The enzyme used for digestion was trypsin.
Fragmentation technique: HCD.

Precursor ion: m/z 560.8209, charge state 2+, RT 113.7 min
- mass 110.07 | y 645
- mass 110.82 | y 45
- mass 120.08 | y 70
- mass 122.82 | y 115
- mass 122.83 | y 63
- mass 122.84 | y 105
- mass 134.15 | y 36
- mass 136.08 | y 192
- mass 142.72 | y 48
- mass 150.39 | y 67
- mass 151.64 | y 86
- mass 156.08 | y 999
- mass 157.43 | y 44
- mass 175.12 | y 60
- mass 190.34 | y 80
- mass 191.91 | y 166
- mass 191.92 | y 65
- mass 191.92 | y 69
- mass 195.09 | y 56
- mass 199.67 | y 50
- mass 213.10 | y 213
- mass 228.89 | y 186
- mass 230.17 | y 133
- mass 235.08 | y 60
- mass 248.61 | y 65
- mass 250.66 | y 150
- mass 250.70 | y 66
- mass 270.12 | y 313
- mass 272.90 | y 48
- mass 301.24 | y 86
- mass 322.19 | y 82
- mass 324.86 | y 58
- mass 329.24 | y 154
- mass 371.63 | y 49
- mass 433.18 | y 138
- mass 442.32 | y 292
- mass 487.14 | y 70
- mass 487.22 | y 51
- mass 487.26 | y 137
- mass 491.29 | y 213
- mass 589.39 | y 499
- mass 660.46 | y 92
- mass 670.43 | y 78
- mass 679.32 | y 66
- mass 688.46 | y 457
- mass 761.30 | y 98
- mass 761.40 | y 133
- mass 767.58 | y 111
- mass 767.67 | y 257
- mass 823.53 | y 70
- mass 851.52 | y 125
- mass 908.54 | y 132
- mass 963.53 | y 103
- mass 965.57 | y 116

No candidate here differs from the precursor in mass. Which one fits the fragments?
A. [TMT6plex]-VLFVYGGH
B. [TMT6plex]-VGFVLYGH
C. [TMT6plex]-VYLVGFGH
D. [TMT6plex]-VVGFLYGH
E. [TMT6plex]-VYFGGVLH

A: [TMT6plex]-VLFVYGGH. Matches (b and y ions) = 12 for A, 5 for B, 5 for C, 5 for D and 3 for E.

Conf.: secure
Peak annotations: imm. H = 110.07 | imm. F = 120.08 | imm. Y = 136.08 | y1 = 156.08 | y2-H2O = 195.09 | y2 = 213.10 | intact tag = 230.17 | y3 = 270.12 | a1 = 301.24 | b1 = 329.24 | y4 = 433.18 | b2 = 442.32 | b3 = 589.39 | a4 = 660.46 | y6 = 679.32 | b4 = 688.46 | a5 = 823.53 | b5 = 851.52 | b6 = 908.54 | b7 = 965.57